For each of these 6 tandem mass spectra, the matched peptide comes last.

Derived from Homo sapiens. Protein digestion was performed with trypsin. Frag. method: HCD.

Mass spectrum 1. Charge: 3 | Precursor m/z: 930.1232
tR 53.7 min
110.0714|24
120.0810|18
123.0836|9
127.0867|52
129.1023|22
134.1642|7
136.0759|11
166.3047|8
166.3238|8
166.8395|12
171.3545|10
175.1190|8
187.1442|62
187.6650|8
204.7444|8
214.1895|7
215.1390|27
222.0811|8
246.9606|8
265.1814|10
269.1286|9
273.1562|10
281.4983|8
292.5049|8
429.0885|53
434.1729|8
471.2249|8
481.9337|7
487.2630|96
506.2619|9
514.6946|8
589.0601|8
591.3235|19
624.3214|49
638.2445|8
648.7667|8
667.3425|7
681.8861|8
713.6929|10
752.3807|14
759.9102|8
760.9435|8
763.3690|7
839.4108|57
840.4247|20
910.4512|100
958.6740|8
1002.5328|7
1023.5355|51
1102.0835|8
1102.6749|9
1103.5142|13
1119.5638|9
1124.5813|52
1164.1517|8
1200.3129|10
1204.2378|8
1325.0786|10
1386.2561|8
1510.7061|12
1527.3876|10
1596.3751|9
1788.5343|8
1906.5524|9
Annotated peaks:
175.12 → y1 +R
487.26 → y4 +PNT
624.32 → y5 +H
752.38 → y6 +Q
839.41 → y7 +S
910.45 → y8 +A
1023.54 → y9 +I
1124.58 → y10 +T
215.14 → b2 +TL
591.32 → b5 +YGR
187.14 → a2
273.16 → int K(carb)T
110.07 → immonium H
120.08 → immonium F
136.08 → immonium Y
Sequence: TLYGRPNWDNEFK(carb)TIASQHPNTR
Estimated confidence: 90%
Other contenders: (carb)-TLYGRPNWDNEFKTIASQHPNTR (confidence 10%)
Share of listed intensity explained: 53% | Protein's organism: Homo sapiens | Observed mass: 2787.348 Da

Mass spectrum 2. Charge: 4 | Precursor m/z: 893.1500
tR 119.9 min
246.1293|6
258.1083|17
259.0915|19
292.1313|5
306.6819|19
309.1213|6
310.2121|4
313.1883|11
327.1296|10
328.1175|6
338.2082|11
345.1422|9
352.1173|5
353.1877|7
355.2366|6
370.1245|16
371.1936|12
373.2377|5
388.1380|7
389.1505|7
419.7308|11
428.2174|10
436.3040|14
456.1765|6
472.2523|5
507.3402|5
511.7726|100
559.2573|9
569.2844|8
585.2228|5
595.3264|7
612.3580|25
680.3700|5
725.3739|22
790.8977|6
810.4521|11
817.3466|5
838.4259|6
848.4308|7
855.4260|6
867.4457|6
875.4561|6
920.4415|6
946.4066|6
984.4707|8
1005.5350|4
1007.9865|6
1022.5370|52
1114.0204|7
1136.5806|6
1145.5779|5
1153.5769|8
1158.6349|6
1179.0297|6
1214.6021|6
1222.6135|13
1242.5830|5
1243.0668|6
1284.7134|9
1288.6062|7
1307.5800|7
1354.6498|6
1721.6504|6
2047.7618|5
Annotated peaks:
612.36 → y5
306.68 → y5 2+
419.73 → y7 2+ +PE
1022.54 → y9 +PS
511.77 → y9 2+
569.28 → y10 2+ +D
725.37 → y13 2+ +PSK
790.90 → y14 2+ +M
855.43 → y15 2+ +E
984.47 → y17 2+ +EE
595.33 → y5-NH3
338.21 → b3-H2O
258.11 → int QE
259.09 → int EE
313.19 → int PSK
327.13 → int QES-H2O
345.14 → int QES
355.24 → int LLQ
370.12 → int EEE-H2O
371.19 → int LQE
388.14 → int EEE
428.22 → int PSKD
Sequence: ELLQESQEEEEEEEEEMPSKDPSPEPPSRR
Estimated confidence: 90%
Share of listed intensity explained: 59% | Protein's organism: Homo sapiens | Observed mass: 3568.571 Da

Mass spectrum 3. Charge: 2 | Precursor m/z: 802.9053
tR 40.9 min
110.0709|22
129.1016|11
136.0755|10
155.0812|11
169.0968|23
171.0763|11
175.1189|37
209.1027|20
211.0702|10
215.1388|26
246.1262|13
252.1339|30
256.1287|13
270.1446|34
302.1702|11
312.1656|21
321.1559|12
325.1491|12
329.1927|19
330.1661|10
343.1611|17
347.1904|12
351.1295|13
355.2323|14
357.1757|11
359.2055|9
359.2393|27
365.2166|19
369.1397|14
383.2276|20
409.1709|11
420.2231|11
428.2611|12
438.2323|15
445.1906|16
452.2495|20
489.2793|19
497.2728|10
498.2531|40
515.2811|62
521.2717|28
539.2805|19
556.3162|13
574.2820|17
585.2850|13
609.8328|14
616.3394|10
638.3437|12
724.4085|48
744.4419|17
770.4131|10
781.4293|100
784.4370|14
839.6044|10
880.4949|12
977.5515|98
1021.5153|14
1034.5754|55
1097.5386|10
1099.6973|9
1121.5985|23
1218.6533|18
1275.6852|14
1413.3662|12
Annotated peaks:
175.12 → y1 +R
329.19 → y3 +GP
428.26 → y4 +V
556.32 → y6 +GA
724.41 → y8 +PA
781.43 → y9 +G
880.49 → y10 +V
977.55 → y11 +P
489.28 → y11 2+
1034.58 → y12 +G
1121.60 → y13 +S
1218.65 → y14 +P
609.83 → y14 2+
1275.69 → y15 +G
638.34 → y15 2+
312.17 → y3-NH3
211.07 → b2-H2O
369.14 → b4-H2O
155.08 → int GP
169.10 → int PA
256.13 → int TGP
343.16 → int TGPS
438.23 → int PSGPV
Sequence: (ac)-GETGPSGPVGPAGAVGPR
Estimated confidence: 99%
Share of listed intensity explained: 47% | Protein's organism: Homo sapiens | Observed mass: 1603.796 Da

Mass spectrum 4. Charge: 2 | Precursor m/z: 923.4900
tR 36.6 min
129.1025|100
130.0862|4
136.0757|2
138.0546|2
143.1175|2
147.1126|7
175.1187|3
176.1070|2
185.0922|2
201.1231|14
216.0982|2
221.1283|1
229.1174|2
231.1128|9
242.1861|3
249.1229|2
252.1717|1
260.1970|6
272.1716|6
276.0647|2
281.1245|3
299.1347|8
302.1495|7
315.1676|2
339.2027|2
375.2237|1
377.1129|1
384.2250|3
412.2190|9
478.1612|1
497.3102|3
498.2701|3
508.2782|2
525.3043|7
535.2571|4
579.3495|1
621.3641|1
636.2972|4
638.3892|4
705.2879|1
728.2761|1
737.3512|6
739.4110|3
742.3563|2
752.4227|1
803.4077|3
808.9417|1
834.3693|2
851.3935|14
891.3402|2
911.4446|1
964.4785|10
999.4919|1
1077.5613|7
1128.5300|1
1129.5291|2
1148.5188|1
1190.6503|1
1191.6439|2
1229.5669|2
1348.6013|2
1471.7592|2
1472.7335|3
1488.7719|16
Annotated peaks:
147.11 → y1 +K
260.20 → y2 +L
375.22 → y3 +D
535.26 → y4 +C(cam)
636.30 → y5 +T
737.35 → y6 +T
851.39 → y7 +N
964.48 → y8 +I
1077.56 → y9 +L
1190.65 → y10 +L
1488.77 → y13 +PSN
808.94 → y14 2+ +K
229.12 → b2 +DL
129.10 → y1-H2O
130.09 → y1-NH3
242.19 → y2-H2O
834.37 → y7-NH3
1471.76 → y13-NH3
339.20 → b3-H2O
201.12 → a2
281.12 → int PSN-H2O
299.13 → int PSN
315.17 → int SNL
377.11 → int TC(cam)D
412.22 → int PSNL
478.16 → int TTC(cam)D
525.30 → int PSNLL
638.39 → int PSNLLI
1191.64 → y10 M+1
Sequence: DLKPSNLLINTTC(cam)DLK as its M+1 isotope
Estimated confidence: 90%
Share of listed intensity explained: 73% | Observed mass: 1844.965 Da (M+1 peak)

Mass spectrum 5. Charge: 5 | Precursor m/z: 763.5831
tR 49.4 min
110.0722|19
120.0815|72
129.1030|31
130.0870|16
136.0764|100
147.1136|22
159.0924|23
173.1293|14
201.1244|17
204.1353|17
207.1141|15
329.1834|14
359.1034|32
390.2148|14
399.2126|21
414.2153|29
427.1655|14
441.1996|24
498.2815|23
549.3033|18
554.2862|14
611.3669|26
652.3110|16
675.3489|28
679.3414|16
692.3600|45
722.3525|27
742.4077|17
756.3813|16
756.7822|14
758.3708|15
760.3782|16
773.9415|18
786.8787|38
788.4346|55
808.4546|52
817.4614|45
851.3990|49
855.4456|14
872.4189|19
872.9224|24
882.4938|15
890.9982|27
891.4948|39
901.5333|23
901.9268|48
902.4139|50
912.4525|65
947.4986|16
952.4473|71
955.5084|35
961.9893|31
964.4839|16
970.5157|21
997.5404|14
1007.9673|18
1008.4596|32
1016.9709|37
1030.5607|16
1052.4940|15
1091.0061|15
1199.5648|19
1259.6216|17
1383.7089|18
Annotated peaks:
147.11 → y1 +K
204.14 → y2 +G
390.21 → y3 +W
722.35 → y11 2+
786.88 → y12 2+ +E
851.40 → y13 2+ +E
901.93 → y14 2+ +T
952.45 → y15 2+ +T
1016.97 → y16 2+ +E
773.94 → b13 2+
817.46 → b14 2+ +S
891.00 → b15 2+ +F
955.51 → b16 2+ +E
947.50 → b24 3+
129.10 → y1-H2O
130.09 → y1-NH3
1007.97 → y16-H2O 2+
1008.46 → y16-NH3 2+
808.45 → b14-H2O 2+
173.13 → int LS-CO
201.12 → int LS
120.08 → immonium F
136.08 → immonium Y
159.09 → immonium W
891.49 → b15 2+ M+1
Sequence: EKEQFRKLFIGGLSFETTEESLRNYYEQWGK as its M+1 isotope
Estimated confidence: 90%
Share of listed intensity explained: 50% | Protein's organism: Homo sapiens | Observed mass: 3812.879 Da (M+1 peak)

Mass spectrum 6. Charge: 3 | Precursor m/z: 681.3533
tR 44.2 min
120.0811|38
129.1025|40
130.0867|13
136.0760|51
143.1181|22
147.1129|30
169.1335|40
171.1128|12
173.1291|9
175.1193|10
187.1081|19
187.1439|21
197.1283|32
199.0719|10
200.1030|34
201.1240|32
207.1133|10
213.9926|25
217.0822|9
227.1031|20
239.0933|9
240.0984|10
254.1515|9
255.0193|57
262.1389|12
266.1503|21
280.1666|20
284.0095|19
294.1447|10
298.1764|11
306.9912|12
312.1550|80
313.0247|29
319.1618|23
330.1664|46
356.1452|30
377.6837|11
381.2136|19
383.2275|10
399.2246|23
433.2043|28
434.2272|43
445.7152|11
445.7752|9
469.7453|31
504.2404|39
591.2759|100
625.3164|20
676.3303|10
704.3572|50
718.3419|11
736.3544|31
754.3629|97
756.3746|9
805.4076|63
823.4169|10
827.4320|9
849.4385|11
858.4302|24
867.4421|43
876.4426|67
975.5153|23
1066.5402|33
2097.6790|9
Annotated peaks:
147.11 → y1 +K
262.14 → y2 +D
319.16 → y3 +G
433.20 → y4 +N
504.24 → y5 +A
591.28 → y6 +S
704.36 → y7 +I
805.41 → y8 +T
876.44 → y9 +A
975.52 → y10 +V
197.13 → b2 +PV
298.18 → b3 +T
399.22 → b4 +T
625.32 → b6 +PE
754.36 → b7 +E
867.44 → b8 +I
1066.54 → b10 +AQ
129.10 → y1-H2O
130.09 → y1-NH3
858.43 → y9-H2O
280.17 → b3-H2O
381.21 → b4-H2O
736.35 → b7-H2O
849.44 → b8-H2O
169.13 → a2
143.12 → int VA-CO
171.11 → int VA
173.13 → int VT-CO
200.10 → int AQ
201.12 → int VT
227.10 → int PE
356.15 → int PEE
Sequence: PVTTPEEIAQVATISANGDK as its M+1 isotope
Estimated confidence: 90%
Share of listed intensity explained: 61% | Protein's organism: Homo sapiens | Observed mass: 2041.038 Da (M+1 peak)